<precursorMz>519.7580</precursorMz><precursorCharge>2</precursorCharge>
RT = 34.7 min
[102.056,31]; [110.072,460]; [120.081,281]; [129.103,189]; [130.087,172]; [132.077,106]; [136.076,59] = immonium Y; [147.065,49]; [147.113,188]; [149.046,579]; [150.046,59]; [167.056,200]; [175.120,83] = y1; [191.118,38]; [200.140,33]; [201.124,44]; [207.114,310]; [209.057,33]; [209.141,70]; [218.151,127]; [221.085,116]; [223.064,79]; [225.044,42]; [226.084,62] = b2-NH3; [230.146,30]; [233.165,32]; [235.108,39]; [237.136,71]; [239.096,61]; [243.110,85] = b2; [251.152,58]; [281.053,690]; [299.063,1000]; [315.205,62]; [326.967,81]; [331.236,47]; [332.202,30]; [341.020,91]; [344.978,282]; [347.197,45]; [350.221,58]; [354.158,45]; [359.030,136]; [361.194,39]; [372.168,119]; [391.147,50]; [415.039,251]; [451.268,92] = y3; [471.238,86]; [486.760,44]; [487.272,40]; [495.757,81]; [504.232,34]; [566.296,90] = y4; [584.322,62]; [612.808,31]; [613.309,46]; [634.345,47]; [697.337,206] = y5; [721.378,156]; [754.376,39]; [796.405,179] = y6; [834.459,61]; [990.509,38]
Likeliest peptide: NQVMDLYR
Confidence: fairly high, 90%
Elemental formula: C44H71N13O14S
Calculated mass: 1037.4964 Da
Precursor error: +4.8 ppm
Intensity explained: 11%
Backbone bonds with an ion: 5 of 7
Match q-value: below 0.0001
Protein match: UPF0744 protein YSC83 (YSC83, P32792)
Position in protein: 124-131
Species: Saccharomyces cerevisiae
Observed mass: 1037.501 Da
Order taken from the database: N1-Q2, L6-Y7
Looks chimeric with: SFHVLHLSSTDIAK [z=3] - y1 147.11, y2 218.15, b2 235.11, y3 331.24, b3 372.17, b4 471.24, b5 584.32, y6 634.35, b6 721.38, y8 834.46

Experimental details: Material from Saccharomyces cerevisiae was analysed. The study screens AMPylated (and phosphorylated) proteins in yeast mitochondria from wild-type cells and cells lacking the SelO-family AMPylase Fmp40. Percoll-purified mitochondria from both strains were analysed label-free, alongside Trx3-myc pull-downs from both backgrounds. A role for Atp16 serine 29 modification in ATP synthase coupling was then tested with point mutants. Recorded for this sample: material: mitochondria; genotype: fmp40 deletion; method: Orbitrap Exploris 480, DDA positive mode. The digest was prepared with trypsin. Ions fragmented via HCD.